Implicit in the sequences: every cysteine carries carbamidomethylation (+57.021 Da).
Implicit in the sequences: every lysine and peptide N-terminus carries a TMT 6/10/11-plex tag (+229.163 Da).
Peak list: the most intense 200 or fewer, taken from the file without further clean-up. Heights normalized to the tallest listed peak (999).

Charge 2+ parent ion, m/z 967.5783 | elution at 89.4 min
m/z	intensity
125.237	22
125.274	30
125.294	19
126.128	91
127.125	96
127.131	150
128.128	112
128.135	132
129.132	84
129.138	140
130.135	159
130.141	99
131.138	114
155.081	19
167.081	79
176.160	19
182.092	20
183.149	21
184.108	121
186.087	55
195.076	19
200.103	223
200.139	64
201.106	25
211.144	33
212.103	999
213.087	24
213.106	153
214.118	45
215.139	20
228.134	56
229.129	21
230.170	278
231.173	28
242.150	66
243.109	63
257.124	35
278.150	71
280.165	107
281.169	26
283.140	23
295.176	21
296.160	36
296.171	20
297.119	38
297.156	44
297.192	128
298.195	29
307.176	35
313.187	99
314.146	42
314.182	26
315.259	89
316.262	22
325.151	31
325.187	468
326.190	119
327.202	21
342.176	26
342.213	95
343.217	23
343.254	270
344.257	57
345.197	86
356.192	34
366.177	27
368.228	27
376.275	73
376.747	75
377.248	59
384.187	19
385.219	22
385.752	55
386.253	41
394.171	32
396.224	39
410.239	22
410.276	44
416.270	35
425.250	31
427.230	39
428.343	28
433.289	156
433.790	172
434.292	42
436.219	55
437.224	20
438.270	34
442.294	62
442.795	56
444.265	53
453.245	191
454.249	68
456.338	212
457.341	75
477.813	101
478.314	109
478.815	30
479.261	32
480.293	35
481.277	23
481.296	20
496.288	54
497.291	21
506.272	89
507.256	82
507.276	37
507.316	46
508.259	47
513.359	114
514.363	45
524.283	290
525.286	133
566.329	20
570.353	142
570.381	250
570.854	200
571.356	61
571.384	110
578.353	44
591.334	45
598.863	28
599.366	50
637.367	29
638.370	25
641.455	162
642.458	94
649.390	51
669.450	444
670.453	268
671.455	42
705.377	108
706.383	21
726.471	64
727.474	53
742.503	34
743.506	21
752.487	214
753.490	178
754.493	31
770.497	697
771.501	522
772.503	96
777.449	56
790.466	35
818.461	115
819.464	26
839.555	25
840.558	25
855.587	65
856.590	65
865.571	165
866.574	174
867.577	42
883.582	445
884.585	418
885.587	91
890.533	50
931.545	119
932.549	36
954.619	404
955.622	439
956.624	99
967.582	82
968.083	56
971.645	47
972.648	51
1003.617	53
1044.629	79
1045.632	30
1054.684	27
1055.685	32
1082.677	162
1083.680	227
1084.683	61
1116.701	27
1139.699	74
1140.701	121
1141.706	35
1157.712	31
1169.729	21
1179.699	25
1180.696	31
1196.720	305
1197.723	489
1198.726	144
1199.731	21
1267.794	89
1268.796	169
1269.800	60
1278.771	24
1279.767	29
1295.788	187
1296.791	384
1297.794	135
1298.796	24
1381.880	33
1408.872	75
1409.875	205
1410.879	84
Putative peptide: DVFNLLLIQAAMK (90%)
Chemical formula: C84[13C]8H154N18[15N]2O22S | Backbone bonds with an ion: 12 of 12 | Taxon: Gadus morhua | Observed mass: 1933.142 Da
Annotated peaks: y1+ 376.275, y2+ 507.316, y3+ 578.353, y4+ 649.390, y5+ 777.449, y6+ 890.533, y7+ 1003.617, y8+ 1116.701, b1+ 345.197, b2+ 444.265, b3+ 591.334, b4+ 705.377, b5+ 818.461, b6+ 931.545, b7+ 1044.629, b8+ 1157.712, b8-H2O+ 1139.699, a2+ 416.270, a5+ 790.466, parent++ 967.582, cleaved tag 230.170, reporter ion 126.128, reporter ion 127.125, reporter ion 127.131, reporter ion 128.128, reporter ion 128.135, reporter ion 129.132, reporter ion 129.138, reporter ion 130.135, reporter ion 130.141, reporter ion 131.138, cleaved tag iso1 231.173, b4+ iso1 706.383, b5+ iso1 819.464, b6+ iso1 932.549, parent++ iso1 968.083, b7+ iso1 1045.632

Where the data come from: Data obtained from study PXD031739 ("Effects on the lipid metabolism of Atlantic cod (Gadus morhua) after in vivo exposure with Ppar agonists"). The sample was taken from Gadus morhua. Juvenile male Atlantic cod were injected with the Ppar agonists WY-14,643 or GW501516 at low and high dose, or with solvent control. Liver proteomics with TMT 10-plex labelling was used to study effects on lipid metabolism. Sample conditions: material: liver. Digestion enzyme: trypsin. Fragmentation: HCD; instrument: Q Exactive.